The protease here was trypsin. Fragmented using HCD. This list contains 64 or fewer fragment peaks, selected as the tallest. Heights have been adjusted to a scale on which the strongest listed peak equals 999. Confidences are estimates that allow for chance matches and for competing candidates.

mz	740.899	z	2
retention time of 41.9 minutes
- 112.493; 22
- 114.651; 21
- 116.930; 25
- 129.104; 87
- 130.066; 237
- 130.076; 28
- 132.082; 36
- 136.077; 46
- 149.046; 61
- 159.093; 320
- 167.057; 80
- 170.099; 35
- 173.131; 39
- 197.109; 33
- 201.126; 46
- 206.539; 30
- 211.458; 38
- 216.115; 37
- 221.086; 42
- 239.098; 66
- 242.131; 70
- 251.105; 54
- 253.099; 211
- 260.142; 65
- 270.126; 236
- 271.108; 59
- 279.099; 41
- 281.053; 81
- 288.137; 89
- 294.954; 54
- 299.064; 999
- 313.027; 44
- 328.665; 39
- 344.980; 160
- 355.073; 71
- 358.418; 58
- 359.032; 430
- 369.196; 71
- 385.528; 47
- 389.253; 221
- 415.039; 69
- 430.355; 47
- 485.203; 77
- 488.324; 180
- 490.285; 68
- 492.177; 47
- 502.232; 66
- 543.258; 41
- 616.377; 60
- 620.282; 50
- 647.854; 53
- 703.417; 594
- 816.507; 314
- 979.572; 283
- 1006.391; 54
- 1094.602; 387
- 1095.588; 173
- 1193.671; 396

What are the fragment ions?
389.253: y4
488.324: y5
616.377: y6
703.417: y7
816.507: y8
979.572: y9
490.285: y9(2+)
1094.602: y10
1193.671: y11
647.854: y12(2+)
288.137: b2
502.232: b4
129.104: y1-H2O
270.126: b2-H2O
369.196: b3-H2O
260.142: a2
173.131: int(TV-CO)
201.126: int(TV)
251.105: int(DY-CO)
279.099: int(DY)
136.077: imm(Y)
159.093: imm(W)

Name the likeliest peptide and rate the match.
1) WTVDYLSQVGGKK | 99%

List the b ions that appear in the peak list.
b2 and b4.

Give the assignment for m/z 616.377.
The signal at m/z 616.377 corresponds to y6, namely the last 6 residues (QVGGKK), charge 1+.

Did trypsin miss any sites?
The count is 1, after K12.